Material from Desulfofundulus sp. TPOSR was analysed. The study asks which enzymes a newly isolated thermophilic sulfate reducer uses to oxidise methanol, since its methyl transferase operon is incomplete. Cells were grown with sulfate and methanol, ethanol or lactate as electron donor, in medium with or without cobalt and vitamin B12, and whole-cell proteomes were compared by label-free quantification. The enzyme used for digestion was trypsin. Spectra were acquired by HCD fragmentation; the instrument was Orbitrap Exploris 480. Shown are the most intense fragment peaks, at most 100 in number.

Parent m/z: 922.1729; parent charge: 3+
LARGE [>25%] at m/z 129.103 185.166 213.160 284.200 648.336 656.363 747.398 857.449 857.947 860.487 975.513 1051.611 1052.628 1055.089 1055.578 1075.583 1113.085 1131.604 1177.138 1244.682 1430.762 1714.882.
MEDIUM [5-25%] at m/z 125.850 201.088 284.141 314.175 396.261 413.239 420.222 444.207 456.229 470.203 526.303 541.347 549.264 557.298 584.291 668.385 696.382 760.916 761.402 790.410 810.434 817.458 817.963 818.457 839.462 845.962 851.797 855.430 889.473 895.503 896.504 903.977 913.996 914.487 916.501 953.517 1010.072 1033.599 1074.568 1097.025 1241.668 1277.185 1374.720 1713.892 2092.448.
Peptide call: VLAEKDPGKLPWGELGVDIVVESTGR
Confidence in the match: very high
Formula: C124H202N32O39 | Theoretical neutral mass: 2763.4807 Da | Precursor mass error: +5.8 ppm | Share of listed intensity explained: 68%
Ions assigned:
mz,ion
420.222,y4
549.264,y5 +E
648.336,y6 +V
747.398,y7 +V
860.487,y8 +I
975.513,y9 +D
1074.568,y10 +V
1131.604,y11 +G
1244.682,y12 +L
1430.762,y14 +GE
1713.892,y16 +PW
857.449,y16^2
913.996,y17^2 +L
1055.089,y20^2 +PGK
213.160,b2 +VL
284.200,b3 +A
413.239,b4 +E
656.363,b6 +KD
810.434,b8 +PG
1051.611,b10 +KL
526.303,b10^2
696.382,b13^2 +PWG
760.916,b14^2 +E
817.458,b15^2 +L
845.962,b16^2 +G
895.503,b17^2 +V
557.298,y11-H2O^2
1033.599,b10-H2O
1374.720,b13-NH3
185.166,a2
916.501,precursor-NH3^3
201.088,internal AE
284.141,internal PW
314.175,internal LAE
396.261,internal PGKL
470.203,internal PWGE
817.963,b15^2 13C
818.457,b15^2 13C2
857.947,y16^2 13C
1714.882,y16 13C